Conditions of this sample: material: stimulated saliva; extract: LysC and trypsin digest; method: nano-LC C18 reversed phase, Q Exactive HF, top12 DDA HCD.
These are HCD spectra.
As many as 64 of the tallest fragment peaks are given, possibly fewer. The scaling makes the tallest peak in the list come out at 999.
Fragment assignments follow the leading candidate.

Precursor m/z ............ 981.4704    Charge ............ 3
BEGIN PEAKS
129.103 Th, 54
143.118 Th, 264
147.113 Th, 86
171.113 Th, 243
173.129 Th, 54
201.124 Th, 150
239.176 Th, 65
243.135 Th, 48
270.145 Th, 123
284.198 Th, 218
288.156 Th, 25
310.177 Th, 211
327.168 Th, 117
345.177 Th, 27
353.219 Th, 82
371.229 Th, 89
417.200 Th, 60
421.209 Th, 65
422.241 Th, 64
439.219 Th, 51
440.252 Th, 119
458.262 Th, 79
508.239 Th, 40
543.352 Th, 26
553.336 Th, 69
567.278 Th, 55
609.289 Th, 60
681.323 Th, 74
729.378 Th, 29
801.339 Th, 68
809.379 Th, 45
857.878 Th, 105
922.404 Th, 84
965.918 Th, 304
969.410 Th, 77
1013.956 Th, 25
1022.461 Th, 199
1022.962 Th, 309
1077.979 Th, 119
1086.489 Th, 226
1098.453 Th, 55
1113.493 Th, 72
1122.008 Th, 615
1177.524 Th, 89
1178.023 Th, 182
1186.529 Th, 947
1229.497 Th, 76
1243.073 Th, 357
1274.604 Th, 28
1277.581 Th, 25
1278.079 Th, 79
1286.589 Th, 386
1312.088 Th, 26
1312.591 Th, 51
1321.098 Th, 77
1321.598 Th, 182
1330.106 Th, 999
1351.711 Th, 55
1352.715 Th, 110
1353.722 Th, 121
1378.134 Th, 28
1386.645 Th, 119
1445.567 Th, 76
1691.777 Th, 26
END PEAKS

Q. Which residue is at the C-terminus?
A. Lysine, symbol K.

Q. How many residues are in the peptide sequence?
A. The peptide is 25 residues long.

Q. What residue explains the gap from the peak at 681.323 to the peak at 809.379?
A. The gap is 128.056, which matches glutamine (Q), residue mass 128.059.

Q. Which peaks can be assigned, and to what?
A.
y1+: 147.113
y2+: 310.177
y3+: 439.219
y4+: 567.278
y5+: 681.323
y6+: 809.379
y7+: 969.410
y8+: 1098.453
y9+: 1229.497
y11+: 1445.567
y12++: 801.339
y13++: 857.878
y14++: 922.404
y15++: 965.918
y16++: 1022.461
y17++: 1086.489
y18++: 1122.008
y19++: 1186.529
y20++: 1243.073
y21++: 1286.589
y22++: 1330.106
y23++: 1386.645
b2+: 171.113
b3+: 284.198
b4+: 371.229
b5+: 458.262
y1-H2O+: 129.103
y3-H2O+: 421.209
y16-NH3++: 1013.956
y17-NH3++: 1077.979
y18-NH3++: 1113.493
y19-H2O++: 1177.524
y19-NH3++: 1178.023
y21-H2O++: 1277.581
y21-NH3++: 1278.079
y22-H2O++: 1321.098
y22-NH3++: 1321.598
y23-NH3++: 1378.134
b4-H2O+: 353.219
b5-H2O+: 440.252
b6-H2O+: 553.336
a2+: 143.118
IS-CO internal: 173.129
IS internal: 201.124
IE internal: 243.135
ISS-H2O internal: 270.145
ISS internal: 288.156
SSIE internal: 417.200
y16++ isotope: 1022.962

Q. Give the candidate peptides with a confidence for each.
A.
- GLISSIEAQLSELRSEMEC[Carbamidomethyl]QNQEYK, 0.99